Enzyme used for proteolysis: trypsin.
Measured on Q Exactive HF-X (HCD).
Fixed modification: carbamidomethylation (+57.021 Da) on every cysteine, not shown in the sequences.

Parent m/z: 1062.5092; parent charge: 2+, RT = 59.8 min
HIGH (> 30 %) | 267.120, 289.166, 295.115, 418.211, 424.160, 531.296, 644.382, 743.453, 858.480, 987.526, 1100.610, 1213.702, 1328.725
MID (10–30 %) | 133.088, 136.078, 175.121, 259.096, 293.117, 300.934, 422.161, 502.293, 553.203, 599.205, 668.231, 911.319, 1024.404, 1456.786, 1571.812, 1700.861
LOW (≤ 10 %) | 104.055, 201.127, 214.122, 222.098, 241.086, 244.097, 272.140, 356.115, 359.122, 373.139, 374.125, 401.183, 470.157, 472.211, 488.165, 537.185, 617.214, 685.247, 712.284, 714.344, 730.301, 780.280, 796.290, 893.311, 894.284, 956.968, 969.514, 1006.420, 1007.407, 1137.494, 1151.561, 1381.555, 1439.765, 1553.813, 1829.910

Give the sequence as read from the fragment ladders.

For precursor m/z 1062.5092 and charge 2+: neutral mass 2123.004 Da.

Series: y; read from: C-terminus; start: water plus a proton (19.018):
y1 175.121: +156.103 = R
y2 289.166: +114.045 = N
y3 418.211: +129.045 = E
y4 531.296: +113.085 = L/I
y5 644.382: +113.086 = L/I
y6 743.453: +99.071 = V
y7 858.480: +115.027 = D
y8 987.526: +129.046 = E
y9 1100.610: +113.084 = L/I
y10 1213.702: +113.092 = L/I
y11 1328.725: +115.023 = D
y12 1456.786: +128.061 = Q
y13 1571.812: +115.026 = D
y14 1700.861: +129.049 = E
y15 1829.910: +129.049 = E
What remains between the final y ion and the whole peptide (MH+)? 294.10 = a gap that fits F + M(+15.99), or M + Y (order open)

We read the b series from the N-terminus, starting from a proton (1.007):
b2 295.115: +294.108 = a gap that fits F + M(+15.99), or M + Y (order open)
b3 424.160: +129.045 = E
b4 553.203: +129.043 = E
b5 668.231: +115.028 = D
b6 796.290: +128.059 = Q
b7 911.319: +115.029 = D
b8 1024.404: +113.085 = L/I
b9 1137.494: +113.090 = L/I
b11 1381.555: +244.061 = a gap that fits D + E (order open)

The steps fix <294.108>EEDQDLLEDVLLENR, where a mass stands for residues that they leave open. L stands for leucine or isoleucine, which have the same mass.

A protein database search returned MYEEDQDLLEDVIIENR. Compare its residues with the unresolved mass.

294.108: MY, 294.104 by calculation
Peptide mass: 2122.973 Da (calculated).

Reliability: firm
Peak labels: {"Imm-M": 104.055, "Imm-Y": 136.078, "y1": 175.121, "internal EE-H2O": 241.086, "internal DQ": 244.097, "internal EE": 259.096, "a2": 267.120, "y2-NH3": 272.140, "y2": 289.166, "internal YE": 293.117, "b2": 295.115, "internal EED-H2O": 356.115, "internal DQD": 359.122, "internal EDQ": 373.139, "internal EED": 374.125, "y3-NH3": 401.183, "y3": 418.211, "internal YEE": 422.161, "b3": 424.160, "internal DQDL": 472.211, "y4": 531.296, "b4": 553.203, "y5": 644.382, "b5": 668.231, "y6": 743.453, "b6": 796.290, "y7": 858.480, "b7-H2O": 893.311, "b7": 911.319, "y8-H2O": 969.514, "y8": 987.526, "b8": 1024.404, "y9": 1100.610, "b9": 1137.494, "y10": 1213.702, "y11": 1328.725, "b11": 1381.555, "y12-NH3": 1439.765, "y12": 1456.786, "y13-H2O": 1553.813, "y13": 1571.812, "y14": 1700.861, "y15": 1829.910}